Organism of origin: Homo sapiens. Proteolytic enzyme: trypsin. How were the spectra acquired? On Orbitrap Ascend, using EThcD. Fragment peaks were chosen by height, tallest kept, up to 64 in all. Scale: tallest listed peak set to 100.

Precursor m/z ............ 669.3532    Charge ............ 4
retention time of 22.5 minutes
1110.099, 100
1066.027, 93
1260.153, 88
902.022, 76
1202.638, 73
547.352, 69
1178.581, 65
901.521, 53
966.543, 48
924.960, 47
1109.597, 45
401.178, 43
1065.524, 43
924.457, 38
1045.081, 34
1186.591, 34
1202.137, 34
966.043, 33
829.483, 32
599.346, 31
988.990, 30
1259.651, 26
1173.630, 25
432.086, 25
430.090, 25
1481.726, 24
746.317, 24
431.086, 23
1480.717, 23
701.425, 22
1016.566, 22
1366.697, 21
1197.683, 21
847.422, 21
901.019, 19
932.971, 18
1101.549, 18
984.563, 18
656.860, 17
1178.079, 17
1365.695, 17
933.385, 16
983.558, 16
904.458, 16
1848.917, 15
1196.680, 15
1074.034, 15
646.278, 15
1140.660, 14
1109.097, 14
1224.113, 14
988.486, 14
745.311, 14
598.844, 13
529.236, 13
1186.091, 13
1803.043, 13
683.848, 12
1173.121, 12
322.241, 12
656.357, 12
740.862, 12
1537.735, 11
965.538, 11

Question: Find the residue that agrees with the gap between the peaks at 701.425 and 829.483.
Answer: That is a gap of 128.058, so it matches glutamine (Q) (residue mass 128.059).

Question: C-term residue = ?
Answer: Arginine (R)

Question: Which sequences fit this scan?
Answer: (tmtpro)-GPAGPQGPRGDK(tmtpro)GETGEQGDR - very strong, 99%

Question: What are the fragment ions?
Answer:
mz,ion
547.352,c3
598.844,c10++
646.278,z6+H
656.357,c11++
656.860,c11++ isotope
701.425,c5
745.311,y7-NH3
746.317,z7
829.483,c6
901.019,c13++
933.385,z9+H
965.538,c14++
983.558,c8
984.563,c8 isotope
1109.097,c17++
1173.121,c18++
1173.630,c18++ isotope
1196.680,c10
1197.683,c10 isotope
1365.695,z10+H
1366.697,z10+H isotope
1480.717,z11+H
1481.726,z11+H isotope
1537.735,z12+H